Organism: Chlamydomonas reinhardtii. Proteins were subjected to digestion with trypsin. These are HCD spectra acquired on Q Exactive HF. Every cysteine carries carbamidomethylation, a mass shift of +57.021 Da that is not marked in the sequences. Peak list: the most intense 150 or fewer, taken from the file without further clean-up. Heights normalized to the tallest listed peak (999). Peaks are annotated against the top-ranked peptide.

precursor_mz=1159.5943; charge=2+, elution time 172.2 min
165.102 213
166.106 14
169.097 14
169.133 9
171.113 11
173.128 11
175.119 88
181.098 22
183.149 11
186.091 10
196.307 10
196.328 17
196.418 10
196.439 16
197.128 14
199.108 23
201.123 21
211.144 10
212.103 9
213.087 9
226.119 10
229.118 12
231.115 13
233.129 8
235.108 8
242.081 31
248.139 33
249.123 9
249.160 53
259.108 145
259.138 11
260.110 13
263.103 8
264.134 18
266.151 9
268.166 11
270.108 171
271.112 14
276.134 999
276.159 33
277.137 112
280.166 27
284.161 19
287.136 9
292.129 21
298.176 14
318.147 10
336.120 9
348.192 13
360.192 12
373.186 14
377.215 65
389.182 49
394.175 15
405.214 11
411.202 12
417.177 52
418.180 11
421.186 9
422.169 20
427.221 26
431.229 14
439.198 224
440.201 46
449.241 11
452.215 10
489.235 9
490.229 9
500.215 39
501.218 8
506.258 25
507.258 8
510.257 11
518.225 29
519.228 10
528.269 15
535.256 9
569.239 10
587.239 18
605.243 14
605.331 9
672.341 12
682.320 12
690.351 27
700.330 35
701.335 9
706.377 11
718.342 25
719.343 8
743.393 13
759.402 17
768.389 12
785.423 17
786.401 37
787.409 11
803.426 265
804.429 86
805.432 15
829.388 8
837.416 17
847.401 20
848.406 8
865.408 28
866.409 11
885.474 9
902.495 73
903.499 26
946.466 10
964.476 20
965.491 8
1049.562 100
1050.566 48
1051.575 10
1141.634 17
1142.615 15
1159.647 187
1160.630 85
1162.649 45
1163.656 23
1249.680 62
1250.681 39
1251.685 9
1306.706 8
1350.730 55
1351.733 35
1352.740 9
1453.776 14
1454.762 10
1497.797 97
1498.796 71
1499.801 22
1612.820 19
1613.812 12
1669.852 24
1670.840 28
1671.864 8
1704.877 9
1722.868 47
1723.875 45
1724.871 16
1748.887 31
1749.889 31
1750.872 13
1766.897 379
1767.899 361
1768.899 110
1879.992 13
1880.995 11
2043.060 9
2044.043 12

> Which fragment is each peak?
175.119 y1; 377.215 y3; 506.258 y4; 605.331 y5; 706.377 y6; 803.426 y7; 902.495 y8; 1049.562 y9; 1162.649 y10; 1249.680 y11; 1350.730 y12; 1497.797 y13; 1669.852 y15; 1766.897 y16; 1879.992 y17; 2043.060 y18; 276.134 b2; 439.198 b3; 1612.820 b14; 259.138 y2-NH3; 360.192 y3-NH3; 489.235 y4-NH3; 785.423 y7-H2O; 786.401 y7-NH3; 885.474 y8-NH3; 1748.887 y16-H2O; 259.108 b2-NH3; 421.186 b3-H2O; 422.169 b3-NH3; 535.256 b4-NH3; 248.139 a2; 411.202 a3; 169.133 int. VP-CO; 171.113 int. PT-CO; 173.128 int. SL-CO; 181.098 int. PT-H2O; 183.149 int. IP-CO; 197.128 int. VP; 199.108 int. PT; 201.123 int. SL; 211.144 int. IP; 229.118 int. VE; 231.115 int. FT-H2O; 235.108 int. DF-CO; 249.123 int. FT; 263.103 int. DF; 264.134 int. QY-CO; 268.166 int. IPG; 270.108 int. PGD; 280.166 int. VPT-H2O; 292.129 int. QY; 298.176 int. VPT; 348.192 int. SLF; 405.214 int. QYI; 417.177 int. PGDF; 427.221 int. PTVE; 431.229 int. YIPG; 449.241 int. FTSL; 518.225 int. PGDFT; 528.269 int. PTVET; 260.110 b2-NH3 13C; 271.112 int. PGD 13C; 277.137 b2 13C; 418.180 int. PGDF 13C; 440.201 b3 13C; 507.258 y4 13C; 519.228 int. PGDFT 13C; 787.409 y7-NH3 13C; 804.429 y7 13C; 805.432 y7 13C2; 903.499 y8 13C; 1050.566 y9 13C; 1051.575 y9 13C2; 1163.656 y10 13C; 1250.681 y11 13C; 1251.685 y11 13C2; 1351.733 y12 13C; 1352.740 y12 13C2; 1498.796 y13 13C; 1499.801 y13 13C2; 1613.812 b14 13C; 1749.889 y16-H2O 13C; 1767.899 y16 13C; 1768.899 y16 13C2; 1880.995 y17 13C

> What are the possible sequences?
{"FQYIPGDFTSLFVPTVETTR": "99%"}

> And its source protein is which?
Dynein beta chain, flagellar outer arm (ODA4, Q39565), residues 2492 to 2511 (not unique: other genes encoding it, 1).

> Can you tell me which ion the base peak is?
m/z: 276.134 | Ion: b2 | Description: the first 2 residues (FQ), charge 1+

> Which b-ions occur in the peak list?
b2, b3 and b14.

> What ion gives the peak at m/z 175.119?
The ion at m/z 175.119 is y1, corresponding to the last residue (R), charge 1+.